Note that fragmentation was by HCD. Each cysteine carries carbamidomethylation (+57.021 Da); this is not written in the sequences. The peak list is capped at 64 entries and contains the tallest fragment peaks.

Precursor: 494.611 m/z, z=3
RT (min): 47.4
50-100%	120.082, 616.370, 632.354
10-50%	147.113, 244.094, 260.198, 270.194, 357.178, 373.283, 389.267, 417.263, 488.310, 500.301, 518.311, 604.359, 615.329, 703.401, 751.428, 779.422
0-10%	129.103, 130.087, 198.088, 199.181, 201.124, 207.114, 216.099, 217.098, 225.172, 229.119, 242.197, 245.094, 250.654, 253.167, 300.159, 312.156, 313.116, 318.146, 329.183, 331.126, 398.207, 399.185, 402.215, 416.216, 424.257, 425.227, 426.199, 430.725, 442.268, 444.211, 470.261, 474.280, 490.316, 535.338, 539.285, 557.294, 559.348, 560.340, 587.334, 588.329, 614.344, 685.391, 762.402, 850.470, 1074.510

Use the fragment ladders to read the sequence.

Given a precursor m/z of 494.611 and a charge of 3+, the neutral mass equals 1480.811 Da.

In the y series, reading runs from the C-terminus and begins at water plus a proton (19.018):
y1 147.113: +128.095 = K
y2 260.198: +113.085 = L/I
y3 373.283: +113.085 = L/I
y4 488.310: +115.027 = D
y5 559.348: +71.038 = A
y6 616.370: +57.022 = G
y7 703.401: +87.031 = S
y8 850.470: +147.069 = F
Going from the last y ion to the whole peptide (MH+): 631.35 = an unresolved gap

From a start of one proton (1.007), the b ions read from the N-terminal end:
b2 270.194: +269.187 = a gap, perhaps L/I + R
b3 417.263: +147.069 = F
b4 518.311: +101.048 = T
b5 632.354: +114.043 = N
b6 779.422: +147.068 = F

Partial sequence: [269.187]FTNFSGADLLK. I and L are not distinguished.

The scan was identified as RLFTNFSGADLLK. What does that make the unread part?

Gap 269.187 -> RL (269.185)
Its calculated mass is 1480.804 Da, and the precursor gives 1480.811.

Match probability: 0.99
Explained peaks: 120.082 [F immonium], 129.103 [y1-H2O], 130.087 [y1-NH3], 147.113 [y1], 198.088 [internal TN-H2O], 201.124 [internal DL-CO], 216.099 [internal TN], 229.119 [internal DL], 242.197 [a2], 244.094 [internal GAD], 250.654 [b4-H2O 2+], 253.167 [b2-NH3], 260.198 [y2], 270.194 [b2], 300.159 [internal ADL], 331.126 [internal SGAD], 357.178 [internal GADL], 373.283 [y3], 389.267 [a3], 417.263 [b3], 488.310 [y4], 490.316 [a4], 500.301 [b4-H2O], 518.311 [b4], 559.348 [y5], 604.359 [a5], 614.344 [b5-H2O], 615.329 [b5-NH3], 616.370 [y6], 632.354 [b5], 685.391 [y7-H2O], 703.401 [y7], 751.428 [a6], 762.402 [b6-NH3], 779.422 [b6], 850.470 [y8]